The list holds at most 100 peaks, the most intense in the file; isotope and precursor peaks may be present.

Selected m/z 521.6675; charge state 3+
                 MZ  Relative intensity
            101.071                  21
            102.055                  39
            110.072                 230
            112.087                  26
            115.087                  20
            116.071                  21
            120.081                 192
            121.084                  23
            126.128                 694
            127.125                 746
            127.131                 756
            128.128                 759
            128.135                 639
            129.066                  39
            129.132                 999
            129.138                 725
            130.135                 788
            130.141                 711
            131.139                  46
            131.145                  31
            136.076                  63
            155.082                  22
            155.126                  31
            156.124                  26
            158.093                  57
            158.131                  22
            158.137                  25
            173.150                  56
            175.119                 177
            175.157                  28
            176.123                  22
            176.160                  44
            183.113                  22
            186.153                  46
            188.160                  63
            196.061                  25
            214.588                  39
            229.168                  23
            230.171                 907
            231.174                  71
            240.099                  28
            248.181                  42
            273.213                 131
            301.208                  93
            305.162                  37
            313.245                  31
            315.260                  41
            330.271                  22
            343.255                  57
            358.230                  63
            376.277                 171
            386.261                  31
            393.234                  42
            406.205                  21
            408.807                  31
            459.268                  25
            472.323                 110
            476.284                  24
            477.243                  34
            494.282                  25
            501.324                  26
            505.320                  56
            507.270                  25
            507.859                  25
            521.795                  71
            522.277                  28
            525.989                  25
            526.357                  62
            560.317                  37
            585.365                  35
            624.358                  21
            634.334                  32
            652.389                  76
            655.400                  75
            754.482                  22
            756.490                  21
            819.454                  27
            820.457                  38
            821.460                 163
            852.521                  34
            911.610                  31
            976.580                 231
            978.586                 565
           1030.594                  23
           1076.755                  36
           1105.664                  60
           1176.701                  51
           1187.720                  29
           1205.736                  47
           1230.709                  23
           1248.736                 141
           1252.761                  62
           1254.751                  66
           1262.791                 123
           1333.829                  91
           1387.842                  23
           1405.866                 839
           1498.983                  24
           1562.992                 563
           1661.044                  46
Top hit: (tmt)-AGPVK(tmt)FEK(tmt) (high, 90%)
Molecular formula: C65[13C]12H126N13[15N]3O17; Theoretical neutral mass: 1561.9800 Da; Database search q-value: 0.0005; Species: Homo sapiens; Observed mass: 1561.981 Da; Order taken from the database: P3-K5
Identified fragments:
376.277 y1+
505.320 y2+
652.389 y3+
1262.791 y7+
301.208 b1+
358.230 b2+
911.610 b5+
1187.720 b7+
585.365 b7-H2O++
273.213 a1+
1562.992 precursor+
102.055 immonium E
120.081 immonium F
230.171 intact tag
126.128 reporter
127.125 reporter
127.131 reporter
128.128 reporter
128.135 reporter
129.132 reporter
129.138 reporter
130.135 reporter
130.141 reporter
131.139 reporter
131.145 reporter
121.084 immonium F isotope
231.174 intact tag isotope

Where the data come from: Derived from Homo sapiens. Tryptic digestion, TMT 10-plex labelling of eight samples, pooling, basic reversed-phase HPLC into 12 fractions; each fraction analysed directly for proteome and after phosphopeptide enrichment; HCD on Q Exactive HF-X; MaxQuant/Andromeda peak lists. Conditions of this sample: strain: iPSC line with NKX2-1 GFP and SFTPC tdTomato reporters; material: iPSC-derived alveolar epithelial type 2 cells; genotype: doxycycline-inducible KRAS G12D in AAVS1; extract: whole proteome; tmt mix: doxycycline vs vehicle. Digestion protease: trypsin. For these measurements the instrument was Q Exactive HF-X. Peaks come from MaxQuant's processed lists, in which most multiply charged fragments are given as 1+.